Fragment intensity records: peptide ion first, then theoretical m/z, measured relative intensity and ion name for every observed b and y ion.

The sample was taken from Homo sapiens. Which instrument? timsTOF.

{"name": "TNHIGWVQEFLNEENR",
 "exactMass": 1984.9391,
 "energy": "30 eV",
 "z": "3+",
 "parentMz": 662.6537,
 "peaks": [[353.157, 77, "b3"], [404.709, 62, "b7^2"], [418.204, 22, "y3"], [461.225, 41, "y7^2"], [466.241, 20, "b4"], [468.738, 29, "b8^2"], [523.262, 20, "b5"], [525.746, 48, "y8^2"], [533.259, 34, "b9^2"], [547.247, 51, "y4"], [589.775, 46, "y9^2"], [606.793, 61, "b10^2"], [639.310, 14, "y10^2"], [661.290, 100, "y5"], [663.336, 53, "b11^2"], [709.342, 46, "b6"], [774.374, 41, "y6"], [808.410, 50, "b7"], [849.400, 48, "b14^2"], [885.932, 27, "y14^2"], [921.442, 21, "y7"], [936.469, 18, "b8"], [1050.485, 29, "y8"], [1065.511, 25, "b9"], [1178.544, 28, "y9"], [1212.580, 33, "b10"]]}

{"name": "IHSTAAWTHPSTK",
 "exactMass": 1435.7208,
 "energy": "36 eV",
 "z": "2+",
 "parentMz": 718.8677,
 "peaks": [[251.150, 100, "b2"], [432.245, 87, "y4"], [510.267, 44, "b5"], [569.304, 21, "y5"], [581.304, 30, "b6"], [670.352, 38, "y6"], [856.431, 28, "y7"], [868.431, 20, "b8"], [927.468, 17, "y8"], [998.505, 24, "y9"], [1005.490, 51, "b9"], [1099.553, 23, "y10"], [1186.585, 51, "y11"], [1189.575, 24, "b11"]]}

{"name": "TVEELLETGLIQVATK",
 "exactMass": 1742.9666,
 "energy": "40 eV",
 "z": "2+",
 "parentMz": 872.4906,
 "peaks": [[248.160, 34, "y2"], [319.198, 27, "y3"], [330.166, 18, "b3"], [418.266, 67, "y4"], [459.209, 79, "b4"], [546.325, 34, "y5"], [572.293, 100, "b5"], [659.409, 75, "y6"], [685.377, 59, "b6"], [772.493, 13, "y7"], [814.419, 27, "b7"], [829.514, 53, "y8"], [915.467, 33, "b8"], [930.562, 74, "y9"], [972.488, 16, "b9"], [1059.604, 69, "y10"], [1085.573, 22, "b10"], [1172.688, 45, "y11"], [1198.656, 15, "b11"], [1285.773, 10, "y12"], [1414.815, 30, "y13"], [1496.821, 17, "b14"], [1543.858, 10, "y14"]]}

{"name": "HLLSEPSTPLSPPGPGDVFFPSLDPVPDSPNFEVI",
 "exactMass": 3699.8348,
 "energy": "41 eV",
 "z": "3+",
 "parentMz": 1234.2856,
 "peaks": [[718.377, 67, "y6"], [764.394, 33, "b7"], [865.441, 46, "b8"], [964.991, 45, "b19^2"], [1017.489, 70, "y9"], [1038.526, 100, "b20^2"], [1075.578, 23, "b10"], [1116.557, 77, "y10"], [1162.610, 54, "b11"], [1342.684, 27, "b26^2"], [1625.806, 28, "y15"]]}

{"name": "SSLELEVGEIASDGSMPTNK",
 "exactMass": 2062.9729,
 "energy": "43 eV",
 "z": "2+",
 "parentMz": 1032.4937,
 "peaks": [[261.156, 57, "y2"], [288.155, 34, "b3"], [362.203, 12, "y3"], [417.198, 19, "b4"], [459.256, 100, "y4"], [530.282, 22, "b5"], [590.297, 19, "y5"], [659.325, 31, "b6"], [677.329, 33, "y6"], [734.350, 36, "y7"], [758.393, 28, "b7"], [815.415, 29, "b8"], [849.377, 18, "y8"], [936.409, 51, "y9"], [944.457, 76, "b9"], [1007.446, 20, "y10"], [1057.541, 20, "b10"], [1120.530, 29, "y11"], [1128.578, 14, "b11"], [1215.610, 13, "b12"], [1249.573, 38, "y12"], [1306.594, 41, "y13"], [1330.637, 27, "b13"], [1387.659, 18, "b14"], [1405.663, 17, "y14"], [1534.705, 33, "y15"]]}

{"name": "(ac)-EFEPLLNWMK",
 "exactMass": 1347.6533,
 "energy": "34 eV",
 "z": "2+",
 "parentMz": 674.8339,
 "peaks": [[278.153, 32, "y2"], [319.129, 34, "b2"], [448.171, 100, "b3"], [464.233, 40, "y3"], [545.224, 57, "b4"], [578.276, 39, "y4"], [658.308, 46, "b5"], [691.360, 43, "y5"], [804.444, 49, "y6"], [901.496, 46, "y7"], [1030.539, 59, "y8"]]}

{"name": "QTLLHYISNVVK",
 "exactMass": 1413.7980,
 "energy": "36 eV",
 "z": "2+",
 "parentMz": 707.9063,
 "peaks": [[246.181, 100, "y2"], [343.198, 32, "b3"], [345.250, 51, "y3"], [456.282, 55, "b4"], [593.341, 22, "b5"], [659.409, 57, "y6"], [756.404, 73, "b6"], [822.472, 70, "y7"], [869.488, 61, "b7"], [956.520, 26, "b8"], [959.531, 31, "y8"], [1070.563, 37, "b9"], [1072.615, 80, "y9"], [1169.631, 23, "b10"], [1185.699, 48, "y10"]]}

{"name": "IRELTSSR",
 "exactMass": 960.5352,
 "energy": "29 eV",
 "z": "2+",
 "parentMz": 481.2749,
 "peaks": [[270.192, 33, "b2"], [399.235, 100, "b3"], [450.231, 57, "y4"], [512.319, 31, "b4"], [563.315, 39, "y5"], [613.367, 52, "b5"], [692.357, 93, "y6"], [700.399, 48, "b6"], [787.431, 35, "b7"]]}

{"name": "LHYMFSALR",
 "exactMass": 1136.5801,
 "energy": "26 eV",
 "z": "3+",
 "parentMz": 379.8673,
 "peaks": [[288.203, 78, "y2"], [359.240, 32, "y3"], [414.214, 79, "b3"], [446.272, 100, "y4"], [593.341, 69, "y5"]]}

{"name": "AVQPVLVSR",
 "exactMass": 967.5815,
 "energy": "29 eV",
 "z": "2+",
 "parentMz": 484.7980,
 "peaks": [[262.151, 8, "y2"], [299.171, 18, "b3"], [361.219, 24, "y3"], [474.303, 15, "y4"], [573.372, 21, "y5"], [670.425, 100, "y6"], [798.483, 20, "y7"]]}

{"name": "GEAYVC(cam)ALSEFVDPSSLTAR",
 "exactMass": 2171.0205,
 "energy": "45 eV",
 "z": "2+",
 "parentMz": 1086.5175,
 "peaks": [[347.204, 55, "y3"], [421.172, 48, "b4"], [460.288, 100, "y4"], [520.240, 35, "b5"], [634.352, 28, "y6"], [680.271, 55, "b6"], [731.405, 73, "y7"], [751.308, 32, "b7"], [846.432, 84, "y8"], [864.392, 21, "b8"], [945.500, 22, "y9"], [951.424, 37, "b9"], [1080.467, 36, "b10"], [1092.568, 24, "y10"], [1221.611, 16, "y11"], [1227.535, 34, "b11"], [1308.643, 29, "y12"], [1326.604, 15, "b12"], [1421.727, 18, "y13"], [1441.630, 24, "b13"], [1492.764, 40, "y14"]]}